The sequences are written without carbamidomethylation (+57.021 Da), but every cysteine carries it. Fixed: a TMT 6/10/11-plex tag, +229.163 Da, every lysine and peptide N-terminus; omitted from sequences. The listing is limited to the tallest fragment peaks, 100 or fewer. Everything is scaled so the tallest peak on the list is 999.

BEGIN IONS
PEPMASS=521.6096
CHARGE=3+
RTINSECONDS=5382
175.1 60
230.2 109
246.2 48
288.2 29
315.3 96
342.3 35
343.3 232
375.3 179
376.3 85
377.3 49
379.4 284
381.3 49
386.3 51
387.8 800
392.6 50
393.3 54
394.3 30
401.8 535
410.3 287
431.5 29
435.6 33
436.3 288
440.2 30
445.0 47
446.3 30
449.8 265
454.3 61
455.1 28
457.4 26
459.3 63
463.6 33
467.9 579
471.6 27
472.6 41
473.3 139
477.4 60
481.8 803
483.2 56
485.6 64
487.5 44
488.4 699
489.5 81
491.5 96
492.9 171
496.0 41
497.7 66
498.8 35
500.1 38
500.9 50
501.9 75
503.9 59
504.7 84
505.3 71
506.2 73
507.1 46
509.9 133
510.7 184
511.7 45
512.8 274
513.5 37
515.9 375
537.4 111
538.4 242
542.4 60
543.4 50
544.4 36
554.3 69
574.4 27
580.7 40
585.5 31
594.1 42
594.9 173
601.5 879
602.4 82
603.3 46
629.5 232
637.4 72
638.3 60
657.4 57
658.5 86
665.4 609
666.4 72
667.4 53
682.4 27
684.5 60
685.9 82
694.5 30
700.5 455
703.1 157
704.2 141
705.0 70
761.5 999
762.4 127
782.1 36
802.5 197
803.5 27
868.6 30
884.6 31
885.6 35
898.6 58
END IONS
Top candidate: FCQHCILSLR (confidence 99%)
Theoretical neutral mass: 1561.8060 Da
Share of listed intensity explained: 49%
Backbone bonds with an ion: 8 of 9
Source protein: TNF receptor-associated factor 5 (TRAF5, O00463)
Protein's organism: Homo sapiens
Precursor neutral mass: 1561.807 Da
Order taken from the database: F1-C2
Peak assignments: 175.1 -> y1 +R, 288.2 -> y2 +L, 375.3 -> y3 +S, 488.4 -> y4 +L, 601.5 -> y5 +I, 761.5 -> y6 +C, 898.6 -> y7 +H, 449.8 -> y7++, 537.4 -> b2 +FC, 665.4 -> b3 +Q, 802.5 -> b4 +H, 401.8 -> b4++, 481.8 -> b5++ +C, 538.4 -> b6++ +I, 594.9 -> b7++ +L, 629.5 -> b8-H2O++, 685.9 -> b9-H2O++, 637.4 -> a3, 515.9 -> precursor-H2O+++, 489.5 -> y4 isotope, 602.4 -> y5 isotope, 666.4 -> b3 isotope, 762.4 -> y6 isotope, 803.5 -> b4 isotope

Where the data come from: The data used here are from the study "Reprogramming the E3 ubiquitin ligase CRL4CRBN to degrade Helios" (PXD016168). Source species: Homo sapiens. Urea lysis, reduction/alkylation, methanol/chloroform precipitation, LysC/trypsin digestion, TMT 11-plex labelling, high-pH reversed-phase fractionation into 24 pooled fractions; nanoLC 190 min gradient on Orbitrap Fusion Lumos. Sample conditions: run type: fraction series; strain: Jurkat; material: cells; health: T-cell acute lymphoblastic leukemia cell line; time: 4 hours; tmt channels: vehicle (DMSO) x3, ALV1 1 µM, ALV2 1 µM; fraction: 19. Protease: trypsin. Mass spectrometer: Orbitrap Fusion Lumos. Fragmentation method: CID. Fragment m/z values are accurate only to about 0.5.